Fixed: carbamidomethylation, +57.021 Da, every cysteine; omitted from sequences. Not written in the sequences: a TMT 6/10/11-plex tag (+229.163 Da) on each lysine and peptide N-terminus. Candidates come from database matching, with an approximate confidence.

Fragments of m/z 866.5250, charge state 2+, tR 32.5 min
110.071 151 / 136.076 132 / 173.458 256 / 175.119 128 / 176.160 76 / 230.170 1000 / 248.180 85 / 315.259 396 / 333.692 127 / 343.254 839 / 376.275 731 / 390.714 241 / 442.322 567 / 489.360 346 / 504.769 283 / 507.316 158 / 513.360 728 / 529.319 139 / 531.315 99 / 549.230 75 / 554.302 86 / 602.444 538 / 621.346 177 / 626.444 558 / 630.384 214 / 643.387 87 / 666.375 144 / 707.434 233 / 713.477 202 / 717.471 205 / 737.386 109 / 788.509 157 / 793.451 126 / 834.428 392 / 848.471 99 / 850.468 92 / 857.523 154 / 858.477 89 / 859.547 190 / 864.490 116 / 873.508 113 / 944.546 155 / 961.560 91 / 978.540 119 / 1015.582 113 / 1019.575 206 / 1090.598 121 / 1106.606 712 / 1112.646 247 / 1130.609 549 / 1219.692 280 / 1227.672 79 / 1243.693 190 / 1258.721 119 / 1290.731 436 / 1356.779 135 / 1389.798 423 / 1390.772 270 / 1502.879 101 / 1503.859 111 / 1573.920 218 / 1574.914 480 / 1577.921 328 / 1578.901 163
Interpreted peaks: 376.275 y1 +K, 489.360 y2 +L, 602.444 y3 +I, 717.471 y4 +D, 788.509 y5 +A, 859.547 y6 +A, 1019.575 y7 +C, 1106.606 y8 +S, 1219.692 y9 +I, 1290.731 y10 +A, 1389.798 y11 +V, 343.254 b1 +I, 442.322 b2 +V, 513.360 b3 +A, 626.444 b4 +I, 713.477 b5 +S, 873.508 b6 +C, 944.546 b7 +A, 1015.582 b8 +A, 1130.609 b9 +D, 1243.693 b10 +I, 1356.779 b11 +L, 315.259 a1, 857.523 precursor-18^2, 230.170 whole tag
Best hit: IVAISCAADILK [99%]
Monoisotopic mass: 1731.0370 Da
Protein: Proteasome adapter and scaffold protein ECM29 (ECPAS, Q5VYK3)
Residues: 1633-1644
Protein's organism: Homo sapiens
Neutral mass: 1731.035 Da
Stretches of unproven order: none

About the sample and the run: Source species: Homo sapiens. The study asks why semen from a short ejaculatory abstinence gives better sperm quality and IVF outcomes. Normal men gave a semen sample after 3–7 days of abstinence and a second one after 1–3 hours, and sperm proteomes and protein lysine modifications were compared between the two abstinence periods. Sample details: material: sperm from semen; clinical group: normal. Protein cleavage by trypsin. MS/MS on Orbitrap Fusion, fragmentation by HCD.